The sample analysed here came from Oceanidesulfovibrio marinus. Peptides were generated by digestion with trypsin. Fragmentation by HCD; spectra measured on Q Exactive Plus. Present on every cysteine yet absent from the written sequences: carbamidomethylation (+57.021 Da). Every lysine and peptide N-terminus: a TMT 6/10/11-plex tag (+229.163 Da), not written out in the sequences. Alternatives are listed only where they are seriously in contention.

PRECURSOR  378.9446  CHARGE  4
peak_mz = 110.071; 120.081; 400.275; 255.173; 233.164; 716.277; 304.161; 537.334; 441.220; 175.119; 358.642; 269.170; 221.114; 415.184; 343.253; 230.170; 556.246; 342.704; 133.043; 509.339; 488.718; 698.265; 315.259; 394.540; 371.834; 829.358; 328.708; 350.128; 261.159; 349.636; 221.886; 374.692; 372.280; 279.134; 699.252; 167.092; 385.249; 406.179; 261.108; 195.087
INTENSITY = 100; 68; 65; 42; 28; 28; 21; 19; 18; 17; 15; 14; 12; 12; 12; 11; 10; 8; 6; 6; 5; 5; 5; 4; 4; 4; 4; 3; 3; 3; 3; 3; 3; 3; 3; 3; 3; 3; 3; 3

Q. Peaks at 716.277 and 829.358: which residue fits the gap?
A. The distance between the peaks is 113.081, which fits the residue mass of leucine or isoleucine (L/I), 113.084.

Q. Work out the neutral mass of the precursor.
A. By the relation M = (m/z − 1.00728) × 4, M is 1511.749 Da.

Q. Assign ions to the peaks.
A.
175.119 → y1
304.161 → y2
441.220 → y3
221.114 → y3^2+
556.246 → y4
716.277 → y5
358.642 → y5^2+
829.358 → y6
415.184 → y6^2+
488.718 → y7^2+
371.834 → y8^3+
343.253 → b1
400.275 → b2
537.334 → b3
269.170 → b3^2+
342.704 → b4^2+
698.265 → y5-18
699.252 → y5-17
349.636 → y5-18^2+
350.128 → y5-17^2+
406.179 → y6-18^2+
315.259 → a1
372.280 → a2
509.339 → a3
167.092 → int GH-28
195.087 → int GH
233.164 → int FI-28
261.159 → int FI
110.071 → Imm-H
120.081 → Imm-F
133.043 → Imm-C(cam)
230.170 → whole tag

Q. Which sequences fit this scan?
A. LGHFICDHER - 0.99

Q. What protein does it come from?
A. Uncharacterized protein (DQK91_03085, A0A6P1ZJE1), residues 66 to 75.